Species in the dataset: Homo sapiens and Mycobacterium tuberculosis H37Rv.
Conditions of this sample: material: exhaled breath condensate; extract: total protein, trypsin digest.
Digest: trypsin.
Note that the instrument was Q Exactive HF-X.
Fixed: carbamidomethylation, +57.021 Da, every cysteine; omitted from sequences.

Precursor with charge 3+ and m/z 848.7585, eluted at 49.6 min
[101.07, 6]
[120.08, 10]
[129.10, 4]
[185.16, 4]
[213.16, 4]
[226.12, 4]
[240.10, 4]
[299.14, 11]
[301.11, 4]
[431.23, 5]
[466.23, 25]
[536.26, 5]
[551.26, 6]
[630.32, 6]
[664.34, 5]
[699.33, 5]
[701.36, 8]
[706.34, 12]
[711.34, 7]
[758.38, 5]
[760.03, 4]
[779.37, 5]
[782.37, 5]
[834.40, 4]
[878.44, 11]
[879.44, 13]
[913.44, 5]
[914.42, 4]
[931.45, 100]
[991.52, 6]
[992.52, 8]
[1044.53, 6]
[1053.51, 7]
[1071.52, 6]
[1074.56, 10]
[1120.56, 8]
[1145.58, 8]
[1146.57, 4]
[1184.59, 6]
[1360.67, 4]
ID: MLWQAAGPDTISGATIPQGEQSTGK
Confidence: 90%
Formula: C109H174N30O38S
Calculated mass: 2543.2326 Da
Precursor mass error: +8.3 ppm
Intensity explained: 52%
Bond coverage: 6 of 24
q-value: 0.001
Protein match: Immunogenic protein MPT63 (Antigen MPT63/MPB63) (16 kDa immunoprotective extracellular protein) (ERS007739_05645, A0A916LHG8)
Neutral mass: 2543.254 Da
Matched peaks: immonium Q (101.07), y1-H2O (129.10), internal PQ (226.12), y9(2+) (466.23), y7 (706.34), y8 (834.40), y9-H2O (913.44), y9-NH3 (914.42), y9 (931.45), y10 (1044.53), y11 (1145.58), b11 (1184.59), y14 (1360.67)